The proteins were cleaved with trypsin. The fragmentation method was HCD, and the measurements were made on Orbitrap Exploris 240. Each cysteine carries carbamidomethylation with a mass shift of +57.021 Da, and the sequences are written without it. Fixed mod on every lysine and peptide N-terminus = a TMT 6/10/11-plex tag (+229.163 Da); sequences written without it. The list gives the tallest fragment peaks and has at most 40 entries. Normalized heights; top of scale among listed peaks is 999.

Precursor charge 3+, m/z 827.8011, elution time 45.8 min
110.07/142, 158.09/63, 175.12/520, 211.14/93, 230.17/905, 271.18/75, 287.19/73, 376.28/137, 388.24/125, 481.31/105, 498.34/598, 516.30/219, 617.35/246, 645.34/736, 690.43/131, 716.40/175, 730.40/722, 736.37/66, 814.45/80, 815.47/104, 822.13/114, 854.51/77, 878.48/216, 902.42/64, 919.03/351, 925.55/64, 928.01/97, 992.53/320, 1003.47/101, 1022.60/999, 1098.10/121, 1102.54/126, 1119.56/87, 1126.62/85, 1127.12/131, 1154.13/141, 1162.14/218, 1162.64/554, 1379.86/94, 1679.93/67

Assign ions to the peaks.
y1 +R 175.12, y4 +PLL 498.34, y7 +QVE 854.51, y8 +A 925.55, y9 +P 1022.60, y10 +K 1379.86, y10++ 690.43, y14++ 919.03, y17++ +TQE 1098.10, b1 +G 287.19, b2 +T 388.24, b3 +Q 516.30, b4 +E 645.34, b6 +PC 902.42, b7 +T 1003.47, b8 +V 1102.54, b9++ +K 730.40, b11++ +PA 814.45, b12++ +Q 878.48, b13++ +V 928.01, b14++ +E 992.53, b17++ +PLL 1154.13, y1-NH3 158.09, y2-NH3 271.18, y4-NH3 481.31, a4 617.35, precursor-NH3+++ 822.13, int PL 211.14, int PCTVK 815.47, cleaved tag 230.17

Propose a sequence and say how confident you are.
GTQEPCTVKPAQVEPLLR
Posterior probability: 0.99

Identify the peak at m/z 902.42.
The peak at m/z 902.42 comes from b6, that is, the first 6 residues (GTQEPC), charge 1+.

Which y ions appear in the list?
y1, y4, y7, y8, y9, y10, y14 and y17.